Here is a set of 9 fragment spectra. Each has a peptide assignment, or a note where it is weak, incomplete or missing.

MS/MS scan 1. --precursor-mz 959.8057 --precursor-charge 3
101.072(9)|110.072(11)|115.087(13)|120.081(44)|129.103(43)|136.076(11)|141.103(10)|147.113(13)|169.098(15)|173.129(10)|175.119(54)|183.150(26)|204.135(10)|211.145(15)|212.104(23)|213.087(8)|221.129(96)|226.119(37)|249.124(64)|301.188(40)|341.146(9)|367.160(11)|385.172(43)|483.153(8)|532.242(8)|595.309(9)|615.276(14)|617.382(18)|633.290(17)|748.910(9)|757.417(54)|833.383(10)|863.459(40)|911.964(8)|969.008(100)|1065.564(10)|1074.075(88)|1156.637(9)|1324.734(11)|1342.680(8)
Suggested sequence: TFLS(+79.97)SDPLPNPDQLANNEARPFVVR - 55%; else TFLSS(+79.97)DPLPNPDQLANNEARPFVVR - 30%
Protein's organism: Neurospora crassa
Identified fragments (best match): 175.119 (y1) | 617.382 (y5) | 757.417 (y13 2+) | 863.459 (y15 2+) | 969.008 (y17 2+) | 1074.075 (y19 2+) | 249.124 (b2) | 748.910 (y13-NH3 2+) | 911.964 (y16-NH3 2+) | 1065.564 (y19-NH3 2+) | 633.290 (b6-H3PO4) | 221.129 (a2) | 183.150 (int PL-CO) | 211.145 (int PL) | 212.104 (int PN) | 213.087 (int DP) | 341.146 (int PDQ) | 483.153 (int LS(+79.97)SD) | 101.072 (imm(Q)) | 120.081 (imm(F))

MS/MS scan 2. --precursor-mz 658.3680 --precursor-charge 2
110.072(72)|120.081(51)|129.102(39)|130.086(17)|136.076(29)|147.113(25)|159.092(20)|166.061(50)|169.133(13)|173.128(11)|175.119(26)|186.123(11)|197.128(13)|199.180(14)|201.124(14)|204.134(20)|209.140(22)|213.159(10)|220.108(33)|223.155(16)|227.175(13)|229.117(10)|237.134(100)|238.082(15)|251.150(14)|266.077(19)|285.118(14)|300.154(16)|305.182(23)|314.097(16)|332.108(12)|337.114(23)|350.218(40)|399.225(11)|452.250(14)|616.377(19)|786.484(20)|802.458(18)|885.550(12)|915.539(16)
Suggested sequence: DSEVVGILSQLR - 90%
Bonds covered: 5 of 11
Protein's organism: Neurospora crassa
Order not fixed by the main ion series: D1-E3, G6-I7, L8-L11
Identified fragments: 175.119 (y1) | 616.377 (y5) | 786.484 (y7) | 885.550 (y8) | 332.108 (b3) | 314.097 (b3-H2O)

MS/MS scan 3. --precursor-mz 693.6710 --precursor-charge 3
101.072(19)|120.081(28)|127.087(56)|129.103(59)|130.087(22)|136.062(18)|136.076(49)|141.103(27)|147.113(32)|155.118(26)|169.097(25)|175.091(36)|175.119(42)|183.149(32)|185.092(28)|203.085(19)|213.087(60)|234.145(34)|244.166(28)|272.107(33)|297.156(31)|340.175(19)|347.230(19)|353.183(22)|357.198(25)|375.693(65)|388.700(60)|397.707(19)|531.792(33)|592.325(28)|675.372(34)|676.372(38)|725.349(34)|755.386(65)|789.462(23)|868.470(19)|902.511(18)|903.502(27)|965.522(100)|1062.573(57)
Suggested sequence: APSAIDTS(+79.97)PPPPIYAQFAR - 55%; else APS(+79.97)AIDTSPPPPIYAQFAR - 20%; else APSAIDT(+79.97)SPPPPIYAQFAR - 10%
Protein's organism: Neurospora crassa
Identified fragments (best match): 175.119 (y1) | 592.325 (y5) | 755.386 (y6) | 868.470 (y7) | 965.522 (y8) | 1062.573 (y9) | 531.792 (y9 2+) | 169.097 (b2) | 725.349 (b8-H3PO4) | 141.103 (a2) | 101.072 (imm(Q)) | 120.081 (imm(F)) | 136.076 (imm(Y))

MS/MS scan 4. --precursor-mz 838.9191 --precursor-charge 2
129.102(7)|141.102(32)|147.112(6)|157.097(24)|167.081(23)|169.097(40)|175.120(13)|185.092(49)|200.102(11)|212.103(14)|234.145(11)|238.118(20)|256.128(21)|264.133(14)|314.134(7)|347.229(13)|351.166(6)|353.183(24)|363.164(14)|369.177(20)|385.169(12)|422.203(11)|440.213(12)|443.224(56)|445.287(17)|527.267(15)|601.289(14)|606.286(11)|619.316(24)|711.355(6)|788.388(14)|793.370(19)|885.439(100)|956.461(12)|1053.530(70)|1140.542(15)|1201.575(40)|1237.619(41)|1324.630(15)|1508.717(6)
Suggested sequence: APSPSPSPAPPSGSSTPR - 99%
Bonds covered: 10 of 17
Protein's organism: Neurospora crassa
Order not fixed by the main ion series: A1-P2, P11-P17
Identified fragments: 175.120 (y1) | 788.388 (y8) | 885.439 (y9) | 443.224 (y9 2+) | 956.461 (y10) | 1053.530 (y11) | 527.267 (y11 2+) | 1140.542 (y12) | 1237.619 (y13) | 619.316 (y13 2+) | 1324.630 (y14) | 711.355 (y15 2+) | 1508.717 (y16) | 169.097 (b2) | 256.128 (b3) | 353.183 (b4) | 440.213 (b5) | 238.118 (b3-H2O) | 422.203 (b5-H2O) | 606.286 (b7-H2O) | 141.102 (a2) | 157.097 (int PS-CO) | 167.081 (int PS-H2O) | 185.092 (int PS) | 369.177 (int PSPS)

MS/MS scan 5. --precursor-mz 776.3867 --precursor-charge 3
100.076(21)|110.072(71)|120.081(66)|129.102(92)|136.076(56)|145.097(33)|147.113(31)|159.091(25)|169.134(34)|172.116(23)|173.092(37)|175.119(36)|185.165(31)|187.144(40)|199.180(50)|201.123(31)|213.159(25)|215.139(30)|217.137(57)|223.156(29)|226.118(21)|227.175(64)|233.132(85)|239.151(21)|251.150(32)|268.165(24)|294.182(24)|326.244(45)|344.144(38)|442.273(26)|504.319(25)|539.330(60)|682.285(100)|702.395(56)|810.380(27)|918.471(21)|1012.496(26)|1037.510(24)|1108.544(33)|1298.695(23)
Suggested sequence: ATIDDLGYVTGLAVQKPYC(+57.02)DK - 90%
Bonds covered: 6 of 20
Protein's organism: Neurospora crassa
Order not fixed by the main ion series: A1-T2, I3-L12, V14-Q15, P17-D20
Identified fragments: 147.113 (y1) | 682.285 (y5) | 810.380 (y6) | 1037.510 (y8) | 1108.544 (y9) | 173.092 (b2) | 129.102 (y1-H2O) | 1012.496 (y18-H2O 2+) | 268.165 (b3-H2O) | 145.097 (a2) | 344.144 (int IDD) | 136.076 (imm(Y))

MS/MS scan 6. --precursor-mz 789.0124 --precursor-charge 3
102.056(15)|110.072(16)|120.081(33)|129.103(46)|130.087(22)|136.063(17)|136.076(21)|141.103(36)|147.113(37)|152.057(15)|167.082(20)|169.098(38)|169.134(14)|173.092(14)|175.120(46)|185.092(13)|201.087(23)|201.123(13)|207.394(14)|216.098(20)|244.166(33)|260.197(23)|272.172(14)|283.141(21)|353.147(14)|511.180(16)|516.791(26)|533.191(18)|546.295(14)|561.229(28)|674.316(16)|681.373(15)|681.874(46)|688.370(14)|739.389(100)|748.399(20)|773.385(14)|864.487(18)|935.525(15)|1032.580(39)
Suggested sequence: AS(+79.97)TS(+79.97)PATTNGDVAPANYDLVLK - 15%; else ASTS(+79.97)PAT(+79.97)TNGDVAPANYDLVLK - 10%; else ASTS(+79.97)PATT(+79.97)NGDVAPANYDLVLK - 10%; else AST(+79.97)S(+79.97)PATTNGDVAPANYDLVLK - 10%
Identified fragments (best match): 147.113 (y1) | 260.197 (y2) | 864.487 (y7) | 935.525 (y8) | 1032.580 (y9) | 516.791 (y9 2+) | 129.103 (y1-H2O) | 130.087 (y1-NH3) | 283.141 (int PAN) | 561.229 (int PANYD) | 674.316 (int PANYDL) | 136.076 (imm(Y))

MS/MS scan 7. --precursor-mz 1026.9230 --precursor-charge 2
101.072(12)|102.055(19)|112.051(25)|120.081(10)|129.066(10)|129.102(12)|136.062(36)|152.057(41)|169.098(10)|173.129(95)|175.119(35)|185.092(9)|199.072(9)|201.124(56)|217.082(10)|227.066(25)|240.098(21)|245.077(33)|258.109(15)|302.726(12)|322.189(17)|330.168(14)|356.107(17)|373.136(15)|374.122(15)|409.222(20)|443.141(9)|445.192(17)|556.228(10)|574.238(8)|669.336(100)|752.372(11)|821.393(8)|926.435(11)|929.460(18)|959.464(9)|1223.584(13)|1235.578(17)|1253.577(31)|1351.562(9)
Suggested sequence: SIEDEQPTESST(+79.97)PYSFR - 75%; else SIEDEQPTES(+79.97)STPYSFR - 15%; else SIEDEQPTESS(+79.97)TPYSFR - 10%
Protein's organism: Neurospora crassa
Identified fragments (best match): 175.119 (y1) | 322.189 (y2) | 409.222 (y3) | 669.336 (y5) | 1351.562 (y11) | 201.124 (b2) | 330.168 (b3) | 445.192 (b4) | 574.238 (b5) | 752.372 (y6-H3PO4) | 926.435 (y8-H3PO4) | 1253.577 (y11-H3PO4) | 556.228 (b5-H2O) | 173.129 (a2) | 199.072 (int ES-H2O) | 217.082 (int ES) | 227.066 (int ED-H2O) | 240.098 (int EQ-H2O) | 245.077 (int ED) | 258.109 (int EQ) | 373.136 (int DEQ) | 374.122 (int EDE) | 101.072 (imm(Q)) | 102.055 (imm(E)) | 120.081 (imm(F))

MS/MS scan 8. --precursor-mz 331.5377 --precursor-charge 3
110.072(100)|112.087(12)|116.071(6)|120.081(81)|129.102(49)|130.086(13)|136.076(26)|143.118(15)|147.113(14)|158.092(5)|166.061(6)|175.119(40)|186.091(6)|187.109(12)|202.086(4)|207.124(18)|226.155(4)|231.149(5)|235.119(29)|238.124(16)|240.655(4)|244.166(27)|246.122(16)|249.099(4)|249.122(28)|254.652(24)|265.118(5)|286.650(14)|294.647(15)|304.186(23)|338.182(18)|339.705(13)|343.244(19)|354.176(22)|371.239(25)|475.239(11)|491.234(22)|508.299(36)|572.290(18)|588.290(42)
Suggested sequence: RTIHVAAPK - 99%
Bonds covered: 6 of 8
Protein's organism: Neurospora crassa
Order not fixed by the main ion series: R1-I3
Identified fragments: 147.113 (y1) | 244.166 (y2) | 371.239 (b3) | 508.299 (b4) | 254.652 (b4 2+) | 304.186 (b5 2+) | 339.705 (b6 2+) | 129.102 (y1-H2O) | 130.086 (y1-NH3) | 226.155 (y2-H2O) | 343.244 (a3) | 110.072 (imm(H)) | 112.087 (imm(R-NH3))

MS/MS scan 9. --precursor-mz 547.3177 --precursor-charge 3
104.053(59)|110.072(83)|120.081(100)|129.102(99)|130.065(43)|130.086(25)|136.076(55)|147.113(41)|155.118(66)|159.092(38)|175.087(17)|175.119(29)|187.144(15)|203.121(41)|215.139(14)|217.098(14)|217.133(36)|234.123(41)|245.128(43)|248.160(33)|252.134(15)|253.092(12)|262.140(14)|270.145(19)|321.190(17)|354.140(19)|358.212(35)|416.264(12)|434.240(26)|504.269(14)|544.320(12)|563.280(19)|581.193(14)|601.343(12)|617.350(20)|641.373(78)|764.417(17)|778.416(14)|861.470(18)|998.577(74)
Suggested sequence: MPTALKPFLPQLQR - 90%
Bonds covered: 5 of 13
Protein's organism: Neurospora crassa
Order not fixed by the main ion series: M1-K6, P7-L9, L12-Q13
Identified fragments: 175.119 (y1) | 416.264 (y3) | 544.320 (y4) | 641.373 (y5) | 321.190 (y5 2+) | 998.577 (y8) | 252.134 (int PTA-H2O) | 270.145 (int PTA) | 358.212 (int PFL) | 104.053 (imm(M)) | 120.081 (imm(F))

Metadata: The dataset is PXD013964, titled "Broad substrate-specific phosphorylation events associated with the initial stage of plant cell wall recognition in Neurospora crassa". The analysed material came from Neurospora crassa. Protein cleavage by trypsin. Instrument | Q Exactive.